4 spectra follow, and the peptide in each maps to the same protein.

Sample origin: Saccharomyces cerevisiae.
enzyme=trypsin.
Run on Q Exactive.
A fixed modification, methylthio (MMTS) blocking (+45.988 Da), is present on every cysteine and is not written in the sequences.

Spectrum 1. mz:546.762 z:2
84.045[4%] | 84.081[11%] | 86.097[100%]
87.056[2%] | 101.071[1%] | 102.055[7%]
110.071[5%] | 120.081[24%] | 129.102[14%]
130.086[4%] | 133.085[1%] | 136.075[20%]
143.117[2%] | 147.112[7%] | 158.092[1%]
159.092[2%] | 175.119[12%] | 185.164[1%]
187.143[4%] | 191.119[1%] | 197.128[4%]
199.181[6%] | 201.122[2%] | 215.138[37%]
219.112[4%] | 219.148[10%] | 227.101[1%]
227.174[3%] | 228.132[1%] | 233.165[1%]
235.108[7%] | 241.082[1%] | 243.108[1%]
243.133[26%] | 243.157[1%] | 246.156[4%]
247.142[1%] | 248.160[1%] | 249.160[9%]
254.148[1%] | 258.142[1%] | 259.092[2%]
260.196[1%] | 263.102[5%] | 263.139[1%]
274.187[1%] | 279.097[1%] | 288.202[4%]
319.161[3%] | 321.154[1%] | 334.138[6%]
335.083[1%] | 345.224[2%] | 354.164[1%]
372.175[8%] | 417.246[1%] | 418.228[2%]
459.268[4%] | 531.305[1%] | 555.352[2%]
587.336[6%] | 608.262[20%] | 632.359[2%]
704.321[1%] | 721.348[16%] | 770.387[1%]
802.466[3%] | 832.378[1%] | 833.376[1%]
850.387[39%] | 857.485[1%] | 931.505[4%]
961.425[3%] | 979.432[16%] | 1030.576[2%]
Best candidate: IEEICNAVR, probability 99%
Peak annotations: 84.045 Imm-E-H2O, 86.097 Imm-L/I, 87.056 Imm-N, 102.055 Imm-E, 158.092 y_1-NH3, 175.119 y_1, 215.138 a_2, 241.082 int. EE-H2O, 243.133 b_2, 259.092 int. EE, 274.187 y_2, 335.083 int. CNA, 345.224 y_3, 354.164 b_3-H2O, 372.175 b_3, 459.268 y_4, 608.262 y_5, 704.321 y_6-NH3, 721.348 y_6, 832.378 y_7-H2O, 833.376 y_7-H2O M+1, 850.387 y_7, 961.425 y_8-H2O, 979.432 y_8
Further peaks fit a co-eluting peptide: LYDFAVESKPEITK (3+), giving 147.112 y_1, 248.160 y_2, 587.336 y_5, 802.466 y_7, 931.505 y_8, 1030.576 y_9

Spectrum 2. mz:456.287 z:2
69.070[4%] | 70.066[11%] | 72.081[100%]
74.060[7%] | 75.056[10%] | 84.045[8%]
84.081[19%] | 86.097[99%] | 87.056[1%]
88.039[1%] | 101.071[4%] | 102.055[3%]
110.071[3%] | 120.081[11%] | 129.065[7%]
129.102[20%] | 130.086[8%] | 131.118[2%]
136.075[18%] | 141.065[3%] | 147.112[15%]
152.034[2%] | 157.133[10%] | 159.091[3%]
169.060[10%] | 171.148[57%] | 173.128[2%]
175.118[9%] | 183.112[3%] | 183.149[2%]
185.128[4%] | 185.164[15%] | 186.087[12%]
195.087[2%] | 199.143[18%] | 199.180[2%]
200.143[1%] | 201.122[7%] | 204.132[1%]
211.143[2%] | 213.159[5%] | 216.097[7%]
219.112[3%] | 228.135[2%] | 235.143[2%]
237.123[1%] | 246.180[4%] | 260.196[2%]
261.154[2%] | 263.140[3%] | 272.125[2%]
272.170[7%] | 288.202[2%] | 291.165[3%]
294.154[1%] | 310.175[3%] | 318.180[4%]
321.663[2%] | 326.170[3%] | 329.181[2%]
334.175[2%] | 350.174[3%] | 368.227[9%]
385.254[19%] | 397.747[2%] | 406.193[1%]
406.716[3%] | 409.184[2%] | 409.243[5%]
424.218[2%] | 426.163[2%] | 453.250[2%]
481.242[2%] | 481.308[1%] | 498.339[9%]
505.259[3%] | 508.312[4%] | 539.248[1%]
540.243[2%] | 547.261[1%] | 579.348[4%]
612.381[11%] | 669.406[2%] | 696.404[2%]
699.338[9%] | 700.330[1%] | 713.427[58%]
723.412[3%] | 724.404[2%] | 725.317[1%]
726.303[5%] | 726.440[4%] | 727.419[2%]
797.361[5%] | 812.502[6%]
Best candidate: VVTNLPIR, probability 99%
Peak annotations: 70.066 Imm-P, 72.081 Imm-V, 74.060 Imm-T, 86.097 Imm-L/I, 87.056 Imm-N, 171.148 a_2, 173.128 int. VT-CO, 175.118 y_1, 183.112 int. VT-H2O, 183.149 int. LP-CO, 199.143 b_2, 201.122 int. VT, 211.143 int. LP, 216.097 int. TN, 228.135 int. NL, 288.202 y_2, 329.181 int. TNL, 368.227 y_3-NH3, 385.254 y_3, 397.747 y_7-H2O++, 481.308 y_4-NH3, 498.339 y_4, 612.381 y_5, 696.404 y_6-NH3, 713.427 y_6, 812.502 y_7

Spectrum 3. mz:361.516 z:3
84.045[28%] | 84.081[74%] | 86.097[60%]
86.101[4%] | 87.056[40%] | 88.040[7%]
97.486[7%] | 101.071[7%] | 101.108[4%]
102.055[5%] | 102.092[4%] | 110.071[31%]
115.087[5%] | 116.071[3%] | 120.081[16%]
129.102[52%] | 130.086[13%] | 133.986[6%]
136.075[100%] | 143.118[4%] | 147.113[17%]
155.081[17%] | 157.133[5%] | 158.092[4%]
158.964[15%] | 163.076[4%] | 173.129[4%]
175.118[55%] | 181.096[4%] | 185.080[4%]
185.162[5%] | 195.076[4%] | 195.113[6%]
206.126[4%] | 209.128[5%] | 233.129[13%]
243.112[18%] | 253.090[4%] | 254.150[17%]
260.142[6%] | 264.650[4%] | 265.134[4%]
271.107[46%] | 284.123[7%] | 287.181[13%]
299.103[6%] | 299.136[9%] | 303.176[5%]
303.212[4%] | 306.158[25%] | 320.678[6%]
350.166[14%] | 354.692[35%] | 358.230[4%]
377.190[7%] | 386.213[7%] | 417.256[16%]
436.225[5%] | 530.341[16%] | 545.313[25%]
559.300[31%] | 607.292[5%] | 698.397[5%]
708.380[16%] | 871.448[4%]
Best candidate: NPYYQNKR, probability 99%
Peak annotations: 84.045 Imm-Q-NH3, 84.081 Imm-K-NH3, 87.056 a_1, 101.071 Imm-Q, 101.108 Imm-K, 136.075 Imm-Y, 158.092 y_1-NH3, 175.118 y_1, 195.076 b_2-NH3, 209.128 y_3++, 264.650 y_4-NH3++, 303.212 y_2, 354.692 y_5++, 417.256 y_3, 436.225 y_6++, 545.313 y_4, 708.380 y_5, 871.448 y_6

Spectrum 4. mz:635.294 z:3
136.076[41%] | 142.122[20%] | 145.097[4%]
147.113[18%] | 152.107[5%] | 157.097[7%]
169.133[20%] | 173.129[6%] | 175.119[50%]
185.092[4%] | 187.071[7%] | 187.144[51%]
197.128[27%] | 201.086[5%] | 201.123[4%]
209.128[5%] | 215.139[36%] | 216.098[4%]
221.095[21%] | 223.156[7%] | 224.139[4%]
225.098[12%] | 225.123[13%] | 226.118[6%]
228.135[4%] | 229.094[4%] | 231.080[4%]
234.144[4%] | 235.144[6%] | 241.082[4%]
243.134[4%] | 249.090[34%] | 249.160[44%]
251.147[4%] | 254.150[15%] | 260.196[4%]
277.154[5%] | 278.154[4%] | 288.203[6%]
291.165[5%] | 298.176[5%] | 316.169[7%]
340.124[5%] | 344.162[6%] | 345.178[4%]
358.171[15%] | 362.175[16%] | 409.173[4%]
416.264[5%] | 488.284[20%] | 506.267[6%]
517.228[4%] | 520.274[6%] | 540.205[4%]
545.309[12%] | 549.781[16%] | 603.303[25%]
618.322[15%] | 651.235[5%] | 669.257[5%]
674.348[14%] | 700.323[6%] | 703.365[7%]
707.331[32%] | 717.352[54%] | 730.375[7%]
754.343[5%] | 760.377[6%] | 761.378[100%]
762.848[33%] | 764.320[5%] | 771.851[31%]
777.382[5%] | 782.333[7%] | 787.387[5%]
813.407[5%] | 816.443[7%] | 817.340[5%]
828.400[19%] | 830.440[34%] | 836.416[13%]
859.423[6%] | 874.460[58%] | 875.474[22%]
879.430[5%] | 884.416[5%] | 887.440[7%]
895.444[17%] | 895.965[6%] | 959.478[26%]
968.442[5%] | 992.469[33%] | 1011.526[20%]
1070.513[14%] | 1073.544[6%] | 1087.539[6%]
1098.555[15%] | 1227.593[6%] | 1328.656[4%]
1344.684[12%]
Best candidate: M(ox)TIEGEESHLSEEQLR, probability 99%
Peak annotations: 175.119 y_1, 185.092 b_2-CH4SO, 221.095 a_2, 231.080 b_2-H2O, 249.090 b_2, 288.203 y_2, 298.176 b_3-CH4SO, 344.162 b_3-H2O, 362.175 b_3, 416.264 y_3, 506.267 y_8++, 545.309 y_4, 549.781 y_9++, 674.348 y_5, 707.331 y_12++, 761.378 y_6, 762.848 y_13-H2O++, 771.851 y_13++, 828.400 y_14++, 874.460 y_7, 1011.526 y_8, 1098.555 y_9, 1227.593 y_10

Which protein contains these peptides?
RNA-binding protein MRN1 (MRN1, Q08925).

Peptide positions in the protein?
MTIEGEESHLSEEQLR (299-314), VVTNLPIR (348-355), NPYYQNKR (356-363), IEEICNAVR (444-452).

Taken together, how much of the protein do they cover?
7% of the sequence (41 out of 612 residues).